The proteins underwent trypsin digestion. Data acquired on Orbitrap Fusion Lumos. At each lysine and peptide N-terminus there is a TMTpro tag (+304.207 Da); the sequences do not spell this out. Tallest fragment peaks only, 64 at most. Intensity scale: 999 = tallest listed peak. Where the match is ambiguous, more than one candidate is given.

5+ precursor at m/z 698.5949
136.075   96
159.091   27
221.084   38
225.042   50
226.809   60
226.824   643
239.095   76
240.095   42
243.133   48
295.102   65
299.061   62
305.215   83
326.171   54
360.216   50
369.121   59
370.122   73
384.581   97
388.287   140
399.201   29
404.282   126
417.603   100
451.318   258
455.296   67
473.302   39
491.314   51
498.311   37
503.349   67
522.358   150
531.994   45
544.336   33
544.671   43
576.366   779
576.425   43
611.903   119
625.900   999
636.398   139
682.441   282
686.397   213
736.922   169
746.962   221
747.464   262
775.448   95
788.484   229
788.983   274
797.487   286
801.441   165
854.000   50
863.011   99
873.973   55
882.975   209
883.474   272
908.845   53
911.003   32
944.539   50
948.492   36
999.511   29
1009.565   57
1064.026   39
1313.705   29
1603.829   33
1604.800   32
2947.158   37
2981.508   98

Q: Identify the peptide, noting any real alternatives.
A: VSLDKVIETMYETGKDMNAK, 0.99

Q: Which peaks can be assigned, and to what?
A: 451.32 y1, 522.36 y2, 636.40 y3, 686.40 y7^2, 736.92 y8^2, 801.44 y9^2, 882.98 y10^2, 948.49 y11^2, 404.28 b1, 491.31 b2, 576.37 b5^2, 625.90 b6^2, 682.44 b7^2, 746.96 b8^2, 797.49 b9^2, 863.01 b10^2, 944.54 b11^2, 873.97 y10-18^2, 473.30 b2-18, 788.48 b9-18^2, 854.00 b10-18^2, 243.13 IE internal, 136.08 immonium Y, 305.22 cleaved tag, 747.46 b8^2 M+1, 788.98 b9-18^2 M+1, 883.47 y10^2 M+1